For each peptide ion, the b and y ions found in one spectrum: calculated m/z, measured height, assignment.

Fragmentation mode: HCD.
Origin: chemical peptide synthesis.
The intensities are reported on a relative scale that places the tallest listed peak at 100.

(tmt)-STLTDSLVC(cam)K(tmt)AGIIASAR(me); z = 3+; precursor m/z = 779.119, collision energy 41
* 189.135;100 y1
* 317.202;28 b1
* 347.204;6 y3
* 418.250;36 b2
* 531.334;31 b3
* 632.382;11 b4
* 645.382;22 y10^2
* 694.916;14 y11^2
* 701.430;20 y7
* 747.409;66 b5
* 772.468;25 y8
* 782.444;19 b10^2
* 794.974;32 y13^2
* 817.963;9 b11^2
* 834.441;29 b6
* 846.474;37 b12^2
* 903.016;25 b13^2
* 947.525;22 b7
* 959.558;17 b14^2
* 1046.593;17 b8
* 1129.725;7 y9
* 1289.756;13 y10
* 1388.824;9 y11

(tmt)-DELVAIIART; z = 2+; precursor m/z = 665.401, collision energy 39
* 120.066;2 y1
* 276.167;7 y2
* 345.197;44 b1
* 347.204;9 y3
* 460.288;8 y4
* 474.240;47 b2
* 573.372;6 y5
* 587.324;44 b3
* 605.871;23 b9^2
* 644.409;15 y6
* 686.392;49 b4
* 743.477;12 y7
* 757.429;100 b5
* 856.561;14 y8
* 870.513;44 b6
* 983.597;8 b7
* 985.604;21 y9
* 1054.635;4 b8

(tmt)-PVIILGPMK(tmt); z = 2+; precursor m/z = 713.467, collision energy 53
* 327.223;9 b1
* 376.276;25 y1
* 426.291;100 b2
* 507.316;4 y2
* 539.375;45 b3
* 604.369;10 y3
* 652.460;10 b4
* 661.390;11 y4
* 765.544;1 b5
* 774.474;3 y5

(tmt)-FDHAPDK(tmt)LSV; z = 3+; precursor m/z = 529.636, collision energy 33
* 118.086;1 y1
* 205.118;4 y2
* 315.166;100 b3^2
* 350.684;28 b4^2
* 377.239;2 b1
* 444.274;34 y6^2
* 456.724;5 b6^2
* 479.792;7 y7^2
* 492.266;34 b2
* 548.322;1 y8^2
* 629.324;32 b3
* 635.353;2 b7^2
* 675.460;9 y4
* 700.362;26 b4
* 790.487;6 y5
* 887.540;46 y6
* 958.577;3 y7

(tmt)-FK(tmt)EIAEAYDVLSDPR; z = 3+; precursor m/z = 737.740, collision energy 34
* 175.119;9 y1
* 272.172;100 y2
* 432.273;7 b3^2
* 488.815;5 b4^2
* 524.334;5 b5^2
* 588.855;13 b6^2
* 624.374;14 b7^2
* 686.383;2 y6
* 705.905;6 b8^2
* 763.419;57 b9^2
* 812.953;16 b10^2
* 863.539;1 b3
* 869.495;5 b11^2
* 913.011;1 b12^2
* 970.524;18 b13^2
* 976.623;1 b4
* 1047.660;2 b5
* 1176.703;2 b6
* 1247.740;2 b7
* 1525.830;2 b9

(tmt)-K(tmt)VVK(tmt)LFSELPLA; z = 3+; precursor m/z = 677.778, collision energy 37
* 203.139;8 y2
* 294.218;2 b1^2
* 300.192;27 y3
* 343.752;1 b2^2
* 393.286;2 b3^2
* 413.276;2 y4
* 571.915;9 b4^2
* 587.428;3 b1
* 628.457;8 b5^2
* 686.497;2 b2
* 701.991;12 b6^2
* 745.507;15 b7^2
* 785.565;1 b3
* 810.029;100 b8^2
* 866.571;31 b9^2

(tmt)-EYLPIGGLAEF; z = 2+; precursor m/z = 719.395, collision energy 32
* 166.086;6 y1
* 295.129;2 y2
* 359.213;3 b1
* 366.166;1 y3
* 522.276;11 b2
* 635.360;61 b3
* 732.413;6 b4
* 803.430;2 y8
* 845.497;22 b5
* 902.518;11 b6
* 959.540;100 b7
* 1072.624;20 b8
* 1143.661;12 b9
* 1272.704;2 b10

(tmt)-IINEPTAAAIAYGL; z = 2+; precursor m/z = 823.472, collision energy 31
* 132.102;3 y1
* 189.123;14 y2
* 343.254;6 b1
* 352.187;26 y3
* 423.224;9 y4
* 456.338;9 b2
* 570.381;9 b3
* 699.424;54 b4
* 897.524;11 b6
* 968.561;26 b7
* 1039.599;31 b8
* 1110.636;100 b9
* 1223.720;29 b10
* 1294.757;23 b11

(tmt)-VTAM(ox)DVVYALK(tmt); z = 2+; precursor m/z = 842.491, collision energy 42
* 329.239;96 b1
* 376.276;100 y1
* 430.286;63 b2
* 489.360;59 y2
* 501.323;48 b3
* 560.397;54 y3
* 648.359;2 b4
* 723.460;51 y4
* 763.386;22 b5
* 822.529;21 y5
* 862.454;10 b6
* 921.597;19 y6
* 961.523;7 b7
* 1036.624;10 y7
* 1124.586;2 b8
* 1195.623;2 b9

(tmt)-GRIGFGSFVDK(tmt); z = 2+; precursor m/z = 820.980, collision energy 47
* 287.192;36 b1
* 376.276;100 y1
* 443.293;50 b2
* 491.303;14 y2
* 556.377;4 b3
* 590.371;7 y3
* 613.398;4 b4
* 737.440;4 y4
* 760.467;4 b5
* 817.488;4 b6
* 881.493;4 y6
* 904.520;5 b7
* 1051.589;4 b8
* 1085.583;4 y8
* 1150.657;6 b9
* 1265.684;18 b10

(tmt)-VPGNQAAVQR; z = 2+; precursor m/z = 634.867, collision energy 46
* 175.119;100 y1
* 303.178;10 y2
* 329.239;56 b1
* 402.246;10 y3
* 483.313;11 b3
* 544.320;11 y5
* 597.356;12 b4
* 672.379;7 y6
* 725.414;9 b5
* 796.451;8 b6
* 843.443;14 y8
* 940.496;58 y9